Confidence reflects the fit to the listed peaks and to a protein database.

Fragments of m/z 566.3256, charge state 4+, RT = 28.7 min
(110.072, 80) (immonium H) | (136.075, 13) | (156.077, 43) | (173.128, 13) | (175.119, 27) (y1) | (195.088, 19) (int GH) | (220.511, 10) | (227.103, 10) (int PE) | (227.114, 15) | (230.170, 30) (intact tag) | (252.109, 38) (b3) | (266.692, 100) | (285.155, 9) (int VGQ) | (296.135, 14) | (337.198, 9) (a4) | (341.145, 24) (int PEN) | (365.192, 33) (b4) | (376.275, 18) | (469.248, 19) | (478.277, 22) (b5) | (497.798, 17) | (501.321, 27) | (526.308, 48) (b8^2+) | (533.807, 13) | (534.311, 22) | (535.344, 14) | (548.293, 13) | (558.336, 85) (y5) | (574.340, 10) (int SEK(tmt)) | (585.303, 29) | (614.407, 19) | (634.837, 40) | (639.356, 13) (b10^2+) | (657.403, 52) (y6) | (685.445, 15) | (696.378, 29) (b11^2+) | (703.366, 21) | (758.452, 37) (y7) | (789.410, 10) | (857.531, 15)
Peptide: GGHLLSEK(tmt)PENITVGQVVR [almost certain]
Modifications: a TMT 6/10/11-plex tag on K8 | Formula: C96[13C]4H169N28[15N]O30 | Monoisotopic mass: 2261.2695 Da | Precursor mass error: +1.7 ppm | Share of listed intensity explained: 54% | Backbone bonds with an ion: 10 of 18 | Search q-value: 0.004 | Source protein: RrF2 family transcriptional regulator (DQK91_01770, A0A6P1ZN03) | Taxon: Oceanidesulfovibrio marinus | Measured neutral mass: 2261.273 Da | Stretches of unproven order: G1-H3, S6-K8, P9-E10, G15-V18

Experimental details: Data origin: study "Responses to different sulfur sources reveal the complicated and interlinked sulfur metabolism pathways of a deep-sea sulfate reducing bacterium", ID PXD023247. The biological source of the sample is Oceanidesulfovibrio marinus. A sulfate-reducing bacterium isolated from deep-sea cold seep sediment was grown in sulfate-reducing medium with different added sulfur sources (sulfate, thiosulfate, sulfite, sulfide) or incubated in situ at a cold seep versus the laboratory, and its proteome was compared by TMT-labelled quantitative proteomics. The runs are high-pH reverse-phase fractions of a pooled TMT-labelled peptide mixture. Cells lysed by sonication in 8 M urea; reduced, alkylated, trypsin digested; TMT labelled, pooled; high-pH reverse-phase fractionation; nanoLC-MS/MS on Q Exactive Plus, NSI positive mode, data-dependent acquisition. Recorded for this sample: run type: fraction series; strain: CS1; material: cells. Proteolysis: trypsin. Acquisition details: instrument Q Exactive Plus, fragmentation HCD.